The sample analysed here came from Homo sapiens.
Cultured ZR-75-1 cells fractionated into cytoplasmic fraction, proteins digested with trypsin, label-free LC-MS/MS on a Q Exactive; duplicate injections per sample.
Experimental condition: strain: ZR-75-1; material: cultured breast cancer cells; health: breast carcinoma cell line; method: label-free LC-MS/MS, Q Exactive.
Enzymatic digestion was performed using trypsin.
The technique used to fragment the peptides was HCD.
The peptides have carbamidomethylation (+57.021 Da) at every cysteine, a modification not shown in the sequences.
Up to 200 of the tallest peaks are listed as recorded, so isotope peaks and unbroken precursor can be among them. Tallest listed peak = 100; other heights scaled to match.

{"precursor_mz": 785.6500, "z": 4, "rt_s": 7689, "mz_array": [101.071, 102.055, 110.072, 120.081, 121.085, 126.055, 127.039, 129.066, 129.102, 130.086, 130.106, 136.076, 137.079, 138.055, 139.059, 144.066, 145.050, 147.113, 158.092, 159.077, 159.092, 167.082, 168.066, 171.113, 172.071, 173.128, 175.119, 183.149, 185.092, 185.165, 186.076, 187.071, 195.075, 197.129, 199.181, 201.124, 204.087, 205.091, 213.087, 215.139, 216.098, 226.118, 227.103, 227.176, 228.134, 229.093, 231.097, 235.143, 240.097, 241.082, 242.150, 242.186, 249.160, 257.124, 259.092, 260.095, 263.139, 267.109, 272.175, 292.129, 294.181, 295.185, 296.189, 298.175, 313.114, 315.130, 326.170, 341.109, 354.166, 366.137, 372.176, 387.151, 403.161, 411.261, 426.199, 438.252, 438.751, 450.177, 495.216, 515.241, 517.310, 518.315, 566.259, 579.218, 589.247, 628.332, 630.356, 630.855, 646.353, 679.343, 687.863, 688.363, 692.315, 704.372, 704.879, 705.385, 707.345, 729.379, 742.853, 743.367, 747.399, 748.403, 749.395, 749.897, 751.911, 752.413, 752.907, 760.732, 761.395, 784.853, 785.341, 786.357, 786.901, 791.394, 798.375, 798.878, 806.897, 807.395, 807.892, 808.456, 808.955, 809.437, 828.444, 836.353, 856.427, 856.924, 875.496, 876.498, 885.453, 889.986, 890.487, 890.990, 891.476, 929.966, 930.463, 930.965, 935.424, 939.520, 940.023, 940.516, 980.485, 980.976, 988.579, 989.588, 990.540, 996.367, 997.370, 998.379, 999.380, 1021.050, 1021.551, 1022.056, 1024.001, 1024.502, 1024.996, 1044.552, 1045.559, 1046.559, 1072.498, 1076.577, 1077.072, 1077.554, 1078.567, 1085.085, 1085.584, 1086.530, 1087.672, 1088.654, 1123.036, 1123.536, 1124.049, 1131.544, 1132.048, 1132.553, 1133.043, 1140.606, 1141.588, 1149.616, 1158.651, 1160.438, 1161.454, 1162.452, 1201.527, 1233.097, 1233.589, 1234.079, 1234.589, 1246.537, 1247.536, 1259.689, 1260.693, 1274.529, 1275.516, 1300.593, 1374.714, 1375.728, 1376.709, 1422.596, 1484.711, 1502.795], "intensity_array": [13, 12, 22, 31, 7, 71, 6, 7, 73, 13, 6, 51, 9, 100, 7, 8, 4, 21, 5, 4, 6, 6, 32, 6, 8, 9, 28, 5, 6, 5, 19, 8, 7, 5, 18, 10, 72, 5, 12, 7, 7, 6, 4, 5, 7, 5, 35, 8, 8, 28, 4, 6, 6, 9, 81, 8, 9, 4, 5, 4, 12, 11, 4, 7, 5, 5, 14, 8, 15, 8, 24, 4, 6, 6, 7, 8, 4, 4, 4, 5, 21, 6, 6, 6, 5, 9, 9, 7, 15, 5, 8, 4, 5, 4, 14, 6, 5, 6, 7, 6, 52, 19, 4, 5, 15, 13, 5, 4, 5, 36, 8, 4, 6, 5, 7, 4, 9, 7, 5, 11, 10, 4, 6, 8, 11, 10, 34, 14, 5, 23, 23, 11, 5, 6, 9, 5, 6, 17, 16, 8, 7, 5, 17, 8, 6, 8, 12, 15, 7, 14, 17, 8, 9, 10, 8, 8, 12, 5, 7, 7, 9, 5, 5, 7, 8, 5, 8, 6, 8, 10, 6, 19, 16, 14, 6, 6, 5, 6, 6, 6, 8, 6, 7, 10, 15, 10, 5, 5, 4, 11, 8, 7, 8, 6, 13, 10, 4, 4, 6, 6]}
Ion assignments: 259.092 (b2); 747.399 (y7); 136.076 (Y immonium); 231.097 (a2); 875.496 (y8); 175.119 (y1); 241.082 (b2-H2O); 372.176 (b3); 890.487 (y16++ M+1); 889.986 (y16++); 517.310 (y5); 748.403 (y7 M+1); 1021.551 (y18++ M+1); 988.579 (y9); 939.520 (y17++); 940.023 (y17++ M+1); 354.166 (b3-H2O); 646.353 (y6); 751.911 (y14++); 876.498 (y8 M+1); 1021.050 (y18++); 1374.714 (y13); 752.413 (y14++ M+1); 101.071 (Q immonium); 102.055 (a1); 1259.689 (y12); 808.456 (y15++); 890.990 (y16++ M+2); 1375.728 (y13 M+1); 808.955 (y15++ M+1); 137.079 (Y immonium M+1); 1077.072 (y19-NH3++ M+1); 630.356 (y12++); 1022.056 (y18++ M+2); 260.095 (b2 M+1); 940.516 (y17++ M+2); 1260.693 (y12 M+1); 687.863 (y13++); 1085.584 (y19++ M+1); 989.588 (y9 M+1); 438.252 (y8++); 1085.085 (y19++); 426.199 (int. YVY); 1076.577 (y19-NH3++); 630.855 (y12++ M+1); 729.379 (y7-H2O); 1140.606 (y20-NH3++); 518.315 (y5 M+1); 679.343 (y13-NH3++); 158.092 (y1-NH3); 315.130 (int. GEQ); 387.151 (int. DGDV); 438.751 (y8++ M+1); 688.363 (y13++ M+1)
First choice: EEIIGN[Deamidated]GEQQYVYLKDGDVIKTEGATLR
P(correct): 0.80
Lower-ranked matches: EEIIGNGEQ[Deamidated]QYVYLKDGDVIKTEGATLR (prob. 0.15)
The doubt is over which residue is modified.
Neutral mass: 3138.571 Da